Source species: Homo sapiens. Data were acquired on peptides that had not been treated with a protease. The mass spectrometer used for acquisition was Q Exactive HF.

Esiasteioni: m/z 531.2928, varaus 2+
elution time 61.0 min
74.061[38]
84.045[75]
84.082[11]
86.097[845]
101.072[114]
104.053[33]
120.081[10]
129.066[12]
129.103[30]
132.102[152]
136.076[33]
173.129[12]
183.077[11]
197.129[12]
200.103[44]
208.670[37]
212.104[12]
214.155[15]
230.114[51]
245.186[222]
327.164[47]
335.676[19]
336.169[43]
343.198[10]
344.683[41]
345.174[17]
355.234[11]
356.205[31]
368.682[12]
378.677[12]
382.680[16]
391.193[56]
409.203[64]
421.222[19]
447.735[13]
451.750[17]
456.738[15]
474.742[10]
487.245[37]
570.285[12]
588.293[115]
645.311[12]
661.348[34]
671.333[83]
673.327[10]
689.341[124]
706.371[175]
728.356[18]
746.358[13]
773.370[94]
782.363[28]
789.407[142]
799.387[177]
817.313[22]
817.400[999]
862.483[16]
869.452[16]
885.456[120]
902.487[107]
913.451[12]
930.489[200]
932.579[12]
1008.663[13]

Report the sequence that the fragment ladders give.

Precursor neutral mass is 1060.571 Da (m/z 531.2928, charge state 2+).

Here is the y series, read from the C-terminus and starting from water plus a proton (19.018):
y1 132.102: +113.084 = L/I
y2 245.186: +113.084 = L/I
y? 862.483: +617.297 = unidentified residues
Remainder from the last y ion to MH+: 199.10 = a gap, perhaps A + Q

b ladder, read from the N-terminal end, beginning with a proton (1.007):
b2 200.103: +199.096 = a gap, perhaps A + Q
b3 356.205: +156.102 = R
b4 487.245: +131.040 = M
b5 588.293: +101.048 = T
b6 689.341: +101.048 = T
b7 817.400: +128.059 = Q
b8 930.489: +113.089 = L/I
End of the b ladder to MH+ - H2O: 113.08 = L/I

Sequence with mass gaps: <gap 199.096>RMTTQLL. Any L could be I.

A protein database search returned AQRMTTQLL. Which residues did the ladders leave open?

AQ weighs 199.096, for the gap of 199.096.
Its calculated mass is 1060.570 Da, and the precursor gives 1060.571.

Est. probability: 99%
Labelled peaks: b7 817.400, Imm-L/I 86.097, y2 245.186, b8 930.489, b7-18 799.387, y1 132.102, a7 789.407, b6 689.341, b5 588.293, Imm-Q 101.072, a8 902.487, b6-18 671.333, Imm-Q-17 84.045, b7(2+) 409.203, TQ internal 230.114, b2 200.103, b6-18(2+) 336.169, Imm-T 74.061, b4 487.245, a6 661.348, Imm-M 104.053, b3 356.205, b6(2+) 345.174, y7 862.483, b8-18(2+) 456.738, b5-18 570.285, b8-17 913.451, TQ-18 internal 212.104, y3-18 355.234, b2-17 183.077, TQL internal 343.198